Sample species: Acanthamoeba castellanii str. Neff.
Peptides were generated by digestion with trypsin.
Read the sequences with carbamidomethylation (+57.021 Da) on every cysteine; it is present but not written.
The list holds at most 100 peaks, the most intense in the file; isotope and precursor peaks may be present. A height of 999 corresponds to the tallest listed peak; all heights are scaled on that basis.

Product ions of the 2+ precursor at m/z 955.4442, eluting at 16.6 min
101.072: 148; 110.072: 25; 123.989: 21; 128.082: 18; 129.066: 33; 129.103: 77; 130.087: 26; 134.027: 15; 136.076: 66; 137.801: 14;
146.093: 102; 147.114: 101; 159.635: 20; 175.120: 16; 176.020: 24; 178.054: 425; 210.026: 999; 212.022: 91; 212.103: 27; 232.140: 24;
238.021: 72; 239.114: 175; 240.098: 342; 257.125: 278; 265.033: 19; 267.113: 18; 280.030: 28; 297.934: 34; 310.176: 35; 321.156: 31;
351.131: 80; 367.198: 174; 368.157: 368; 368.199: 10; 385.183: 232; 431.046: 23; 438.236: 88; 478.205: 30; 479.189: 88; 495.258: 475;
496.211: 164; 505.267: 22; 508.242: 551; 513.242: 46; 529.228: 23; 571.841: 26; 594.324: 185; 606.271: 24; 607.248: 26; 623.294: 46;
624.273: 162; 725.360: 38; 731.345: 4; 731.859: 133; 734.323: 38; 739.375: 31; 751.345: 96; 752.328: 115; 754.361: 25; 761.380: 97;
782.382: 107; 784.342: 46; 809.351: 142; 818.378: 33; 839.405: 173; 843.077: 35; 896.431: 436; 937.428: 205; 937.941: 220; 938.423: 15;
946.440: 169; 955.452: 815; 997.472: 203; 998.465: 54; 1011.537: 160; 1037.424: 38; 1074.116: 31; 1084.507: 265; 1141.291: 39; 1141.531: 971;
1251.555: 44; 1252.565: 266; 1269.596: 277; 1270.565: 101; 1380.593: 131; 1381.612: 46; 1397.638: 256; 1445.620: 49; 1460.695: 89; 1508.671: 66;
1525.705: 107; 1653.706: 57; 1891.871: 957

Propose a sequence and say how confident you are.
1) QQQQQQGSTGGGMVGAGYK (99%)

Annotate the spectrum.
y1	147.114
y2	310.176
y3	367.198
y4	438.236
y5	495.258
y6	594.324
y7	725.360
y8	782.382
y9	839.405
y10	896.431
y11	997.472
y12	1084.507
y13	1141.531
y14	1269.596
y15	1397.638
y16	1525.705
b2	257.125
b3	385.183
b4	513.242
y1-H2O	129.103
y1-NH3	130.087
y14-NH3	1252.565
y16-NH3	1508.671
y16-H2O++	754.361
y17-H2O++	818.378
b2-H2O	239.114
b2-NH3	240.098
b3-NH3	368.157
b4-NH3	496.211
b5-H2O	623.294
b5-NH3	624.273
b6-H2O	751.345
b6-NH3	752.328
b7-NH3	809.351
a1	101.072
prec-H2O++	946.440
GA internal	129.066
imm. Y	136.076
y3 isotope	368.199